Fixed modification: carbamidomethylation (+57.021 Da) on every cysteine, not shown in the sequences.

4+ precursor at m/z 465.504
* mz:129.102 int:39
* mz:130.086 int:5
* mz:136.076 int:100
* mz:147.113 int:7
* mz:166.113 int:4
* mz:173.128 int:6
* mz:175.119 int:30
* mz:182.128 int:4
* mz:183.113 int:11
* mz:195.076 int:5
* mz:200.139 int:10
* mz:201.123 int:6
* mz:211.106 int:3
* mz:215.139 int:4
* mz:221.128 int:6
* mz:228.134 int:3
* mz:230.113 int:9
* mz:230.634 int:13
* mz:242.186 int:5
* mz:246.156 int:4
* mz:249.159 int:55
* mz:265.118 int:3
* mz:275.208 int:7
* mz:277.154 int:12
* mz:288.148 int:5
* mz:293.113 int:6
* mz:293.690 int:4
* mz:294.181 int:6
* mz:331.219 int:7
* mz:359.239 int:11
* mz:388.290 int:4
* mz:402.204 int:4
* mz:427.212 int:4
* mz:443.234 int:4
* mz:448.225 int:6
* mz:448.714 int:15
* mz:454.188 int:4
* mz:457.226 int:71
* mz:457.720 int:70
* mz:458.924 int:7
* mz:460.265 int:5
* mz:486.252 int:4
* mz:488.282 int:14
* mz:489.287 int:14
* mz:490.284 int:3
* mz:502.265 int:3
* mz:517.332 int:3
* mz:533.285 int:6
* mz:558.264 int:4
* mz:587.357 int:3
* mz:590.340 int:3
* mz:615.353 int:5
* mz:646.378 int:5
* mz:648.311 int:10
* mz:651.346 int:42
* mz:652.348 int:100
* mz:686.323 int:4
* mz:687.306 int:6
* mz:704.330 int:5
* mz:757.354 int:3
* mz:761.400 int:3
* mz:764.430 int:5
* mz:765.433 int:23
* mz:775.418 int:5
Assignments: 147.113 = y1, 275.208 = y2, 388.290 = y3, 517.332 = y4, 646.378 = y5, 775.418 = y6, 230.113 = b2, 486.252 = b8(2+), 448.225 = b11(3+), 129.102 = y1-H2O, 130.086 = y1-NH3, 590.340 = b5-H2O
Proposed sequence: TQIKHFESLEEELKK
Reliability: fairly confident, 90%
Close rivals: -
Mods: none | Formula: C83H135N21O27 | Calculated monoisotopic mass: 1857.9836 Da | Cleavages seen: 8 of 14 | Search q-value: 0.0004 | Protein: Leucine zipper protein 1 (LUZP1, Q86V48) | Location: 300-314 | Taxon: Homo sapiens | Precursor neutral mass: 1857.987 Da | Order not shown by the fragments: T1-Q2, I3-S8

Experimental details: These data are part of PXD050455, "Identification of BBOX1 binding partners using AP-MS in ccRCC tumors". The sample under study is from Homo sapiens. Recorded for this sample: material: cell-derived xenograft tumor; extract: HA-agarose immunoprecipitate, tryptic digest. Digestion: trypsin. The measurements used Q Exactive HF as the mass spectrometer and HCD for fragmentation.